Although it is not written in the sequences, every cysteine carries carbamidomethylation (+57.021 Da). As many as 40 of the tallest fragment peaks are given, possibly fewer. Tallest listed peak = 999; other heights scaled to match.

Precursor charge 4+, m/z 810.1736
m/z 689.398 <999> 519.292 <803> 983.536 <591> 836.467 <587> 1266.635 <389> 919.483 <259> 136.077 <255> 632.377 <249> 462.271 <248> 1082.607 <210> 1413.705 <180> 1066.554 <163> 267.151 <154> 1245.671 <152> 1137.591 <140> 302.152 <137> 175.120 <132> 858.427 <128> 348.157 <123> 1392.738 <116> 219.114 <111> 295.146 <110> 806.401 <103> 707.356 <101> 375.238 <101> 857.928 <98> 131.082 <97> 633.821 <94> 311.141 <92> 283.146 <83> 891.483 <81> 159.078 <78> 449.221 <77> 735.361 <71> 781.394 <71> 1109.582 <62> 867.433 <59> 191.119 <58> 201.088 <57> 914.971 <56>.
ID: SASFWRAIFAEFFATLFYVFFGLGSSLR
Match probability: 99%
Modified residues: none
Elemental formula: C161H221N35O37
Mass error: +5.1 ppm
Backbone bonds with an ion: 19 of 27
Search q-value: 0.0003
Species: Homo sapiens
Order not shown by the fragments: S1-A2, S3-R6, F13-L16, S26-L27
Labelled peaks:
131.082  a2
136.077  immonium Y
159.078  b2
175.120  y1
191.119  internal FA-CO
201.088  internal AE
219.114  internal FA
267.151  internal FF-CO
283.146  internal FY-CO
295.146  internal FF
311.141  internal FY
348.157  internal FAE
375.238  y3
462.271  y4
519.292  y5
632.377  y6
633.821  b11^2
689.398  y7
707.356  b12^2
735.361  b6
806.401  b7
836.467  y8
857.928  b15-H2O^2
858.427  b15-NH3^2
891.483  a8
914.971  b16-NH3^2
919.483  b8
983.536  y9
1066.554  b9
1082.607  y10
1137.591  b10
1245.671  y11
1266.635  b11
1392.738  y12
1413.705  b12

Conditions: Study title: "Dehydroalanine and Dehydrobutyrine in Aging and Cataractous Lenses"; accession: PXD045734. Derived from Homo sapiens. The study quantifies dehydroalanine and dehydrobutyrine modifications on human lens proteins as a function of donor age and age-related nuclear cataract. Lenses from donors of different age groups, with or without cataract, were dissected into regions and fractionated by solubility before label-free proteomics. Experimental condition: material: lens fiber cells; extract: urea-insoluble fraction. enzyme=trypsin. Instrument = Q Exactive; fragmentation = HCD.